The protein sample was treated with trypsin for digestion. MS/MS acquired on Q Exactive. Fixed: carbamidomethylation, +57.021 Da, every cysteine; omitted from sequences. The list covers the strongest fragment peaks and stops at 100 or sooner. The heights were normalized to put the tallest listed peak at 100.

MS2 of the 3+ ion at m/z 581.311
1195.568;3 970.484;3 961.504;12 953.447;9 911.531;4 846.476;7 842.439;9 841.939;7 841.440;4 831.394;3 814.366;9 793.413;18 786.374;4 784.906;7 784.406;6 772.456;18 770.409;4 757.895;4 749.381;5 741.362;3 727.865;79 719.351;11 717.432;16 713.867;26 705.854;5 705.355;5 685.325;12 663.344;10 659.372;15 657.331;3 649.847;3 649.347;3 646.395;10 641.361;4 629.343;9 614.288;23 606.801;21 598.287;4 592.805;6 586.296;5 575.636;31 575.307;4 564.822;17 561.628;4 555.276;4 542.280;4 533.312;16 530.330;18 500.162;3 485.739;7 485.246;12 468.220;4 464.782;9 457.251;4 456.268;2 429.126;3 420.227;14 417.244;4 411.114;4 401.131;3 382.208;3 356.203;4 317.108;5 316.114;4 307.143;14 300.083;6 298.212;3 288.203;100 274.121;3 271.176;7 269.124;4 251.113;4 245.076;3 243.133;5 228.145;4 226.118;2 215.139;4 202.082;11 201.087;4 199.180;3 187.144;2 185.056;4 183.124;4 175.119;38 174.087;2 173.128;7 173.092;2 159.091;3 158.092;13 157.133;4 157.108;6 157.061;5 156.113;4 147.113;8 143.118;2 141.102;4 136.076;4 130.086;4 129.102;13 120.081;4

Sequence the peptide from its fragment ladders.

Precursor at m/z 581.311 and 3+, hence neutral mass 1740.911 Da.

y ladder, read from the C-terminal end, beginning with water plus a proton (19.018):
y1 175.119: +156.101 = R
y2 288.203: +113.084 = L/I
y3 417.244: +129.041 = E
y4 530.330: +113.086 = L/I
y5 659.372: +129.042 = E
y6 772.456: +113.084 = L/I
MH+ exceeds the last y ion by 969.46, corresponding to an unread stretch

b series, read from the N-terminus, beginning at a proton (1.007):
b2 228.145: +227.138 = a gap that may be A + R, or L/I + N, or Q + V (this step gives no order)
b3 356.203: +128.058 = Q
b4 485.246: +129.043 = E
b5 614.288: +129.042 = E
b6 685.325: +71.037 = A
b7 814.366: +129.041 = E

b 814.366 plus y 772.456 differs from the neutral mass plus two protons by 156.10 = R

That gives [gap 227.138]QEEAERLELELR; these steps do not settle the rest. L = Leu or Ile.

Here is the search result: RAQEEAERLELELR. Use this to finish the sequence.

The gap of 227.138 is RA, calculated 227.138.
Whole peptide: calculated 1740.912 Da, measured 1740.911.

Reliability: confident
Fragment matches:
288.203 → y(2)
727.865 → b(12)^2+
175.119 → y(1)
575.636 → prec-NH3^3+
614.288 → b(5)
606.801 → b(10)^2+
772.456 → y(6)
793.413 → y(13)^2+
530.330 → y(4)
564.822 → y(9)^2+
659.372 → y(5)
158.092 → y(1)-NH3
485.246 → b(4)
685.325 → b(6)
719.351 → b(12)-NH3^2+
663.344 → b(11)^2+
464.782 → y(7)^2+
629.343 → y(10)^2+
953.447 → b(8)-NH3
814.366 → b(7)
485.739 → b(8)^2+
784.906 → y(13)-NH3^2+
271.176 → y(2)-NH3
157.108 → y(1)-H2O
784.406 → b(13)^2+
586.296 → a(5)
749.381 → y(12)-NH3^2+
243.133 → int. LE
757.895 → y(12)^2+
457.251 → a(4)
911.531 → y(7)-NH3
542.280 → b(9)^2+
215.139 → int. LE-CO
598.287 → b(10)-NH3^2+
641.361 → y(5)-H2O
786.374 → a(7)
356.203 → b(3)
417.244 → y(3)
201.087 → int. EA
468.220 → b(4)-NH3
228.145 → b(2)
575.307 → prec-H2O^3+
1195.568 → b(10)-NH3
657.331 → a(6)
456.268 → y(7)-NH3^2+
173.092 → int. EA-CO